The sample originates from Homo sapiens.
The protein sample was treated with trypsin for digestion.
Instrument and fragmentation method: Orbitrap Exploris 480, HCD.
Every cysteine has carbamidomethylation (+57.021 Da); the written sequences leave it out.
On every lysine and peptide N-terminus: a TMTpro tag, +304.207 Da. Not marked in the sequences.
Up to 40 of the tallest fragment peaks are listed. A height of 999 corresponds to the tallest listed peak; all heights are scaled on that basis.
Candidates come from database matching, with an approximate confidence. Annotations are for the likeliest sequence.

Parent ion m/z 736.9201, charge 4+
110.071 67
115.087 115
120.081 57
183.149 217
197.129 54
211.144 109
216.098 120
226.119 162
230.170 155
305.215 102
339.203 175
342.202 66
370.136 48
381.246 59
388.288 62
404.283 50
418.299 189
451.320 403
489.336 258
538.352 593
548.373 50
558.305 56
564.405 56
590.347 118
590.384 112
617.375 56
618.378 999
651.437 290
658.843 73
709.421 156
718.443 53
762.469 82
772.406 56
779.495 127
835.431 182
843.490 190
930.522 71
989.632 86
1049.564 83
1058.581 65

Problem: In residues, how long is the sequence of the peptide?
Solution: 22 residues long.

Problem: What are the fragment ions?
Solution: 618.38 [b3], 538.35 [y2], 451.32 [y1], 651.44 [y3], 489.34 [b2], 183.15 [internal PI-CO], 843.49 [b5], 418.30 [b1], 339.20 [internal PIQ], 226.12 [internal PQ], 779.50 [y4], 216.10 [internal QS], 590.38 [a3], 211.14 [internal PI], 305.22 [whole tag], 989.63 [y6], 762.47 [y4-NH3], 930.52 [b6], 342.20 [internal LLD], 1058.58 [b7], 381.25 [y4-H2O^2+]

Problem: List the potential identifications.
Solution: LAEPQSQGNSQVLLDAPIQLSK
How sure: very high, 99%

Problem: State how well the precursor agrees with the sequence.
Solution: The deviation from the calculated m/z of 736.9204 is -0.5 ppm.

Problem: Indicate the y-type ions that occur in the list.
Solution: y1, y2, y3, y4 and y6.